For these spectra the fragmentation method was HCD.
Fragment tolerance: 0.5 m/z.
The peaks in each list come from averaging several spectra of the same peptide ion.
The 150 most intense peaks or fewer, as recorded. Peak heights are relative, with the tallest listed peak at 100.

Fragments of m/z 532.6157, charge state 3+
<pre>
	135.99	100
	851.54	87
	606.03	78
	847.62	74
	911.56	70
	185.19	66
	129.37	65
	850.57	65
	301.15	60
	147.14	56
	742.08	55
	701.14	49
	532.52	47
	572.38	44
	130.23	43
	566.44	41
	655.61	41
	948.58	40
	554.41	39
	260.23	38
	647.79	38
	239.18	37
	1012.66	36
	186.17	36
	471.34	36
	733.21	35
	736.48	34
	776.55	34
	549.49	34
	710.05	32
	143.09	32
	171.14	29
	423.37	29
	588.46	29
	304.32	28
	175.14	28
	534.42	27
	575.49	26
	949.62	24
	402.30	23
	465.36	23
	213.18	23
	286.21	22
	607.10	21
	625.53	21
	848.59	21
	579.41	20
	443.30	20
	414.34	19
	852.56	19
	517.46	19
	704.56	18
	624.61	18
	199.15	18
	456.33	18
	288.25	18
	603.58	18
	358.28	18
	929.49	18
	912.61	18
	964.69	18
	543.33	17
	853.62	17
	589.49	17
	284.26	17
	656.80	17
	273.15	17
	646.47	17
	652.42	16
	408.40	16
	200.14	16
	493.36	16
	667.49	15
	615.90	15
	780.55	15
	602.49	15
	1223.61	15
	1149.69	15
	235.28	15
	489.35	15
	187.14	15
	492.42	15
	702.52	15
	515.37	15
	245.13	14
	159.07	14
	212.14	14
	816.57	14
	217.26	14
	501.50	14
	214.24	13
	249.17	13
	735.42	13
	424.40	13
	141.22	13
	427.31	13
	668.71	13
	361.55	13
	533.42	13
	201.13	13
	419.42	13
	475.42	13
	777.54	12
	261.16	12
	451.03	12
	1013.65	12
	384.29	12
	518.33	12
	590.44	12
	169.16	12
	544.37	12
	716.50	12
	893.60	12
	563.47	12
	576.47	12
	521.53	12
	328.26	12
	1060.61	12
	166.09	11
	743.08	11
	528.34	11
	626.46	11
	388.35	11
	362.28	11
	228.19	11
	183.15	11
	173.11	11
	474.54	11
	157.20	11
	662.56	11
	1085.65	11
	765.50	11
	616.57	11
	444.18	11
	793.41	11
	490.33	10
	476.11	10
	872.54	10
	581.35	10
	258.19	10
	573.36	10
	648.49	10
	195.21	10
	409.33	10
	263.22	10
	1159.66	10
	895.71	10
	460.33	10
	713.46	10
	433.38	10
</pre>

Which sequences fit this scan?
LGIYHTPM[Oxidation]IMYIK [near certain]

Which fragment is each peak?
imm Y: 135.99
y7: 911.56
y1: 147.14
y12++: 742.08
y4: 554.41
y2: 260.23
y8: 1012.66
b2: 171.14
y3: 423.37
y9++: 575.49
b8++: 465.36
y7++ or b8-H2O++: 456.33
b8: 929.49
y7 M+1: 912.61
b3: 284.26
y5: 667.49
y9: 1149.69
y8 M+1: 1013.65
y11++: 713.46

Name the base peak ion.
The ion at m/z 135.99 is imm Y, corresponding to the immonium ion of tyrosine.

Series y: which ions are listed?
y1, y2, y3, y4, y5, y7, y8, y9, y11 and y12.

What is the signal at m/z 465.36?
The peak at m/z 465.36 is b8++: the first 8 residues (LGIYHTPM), charge 2+.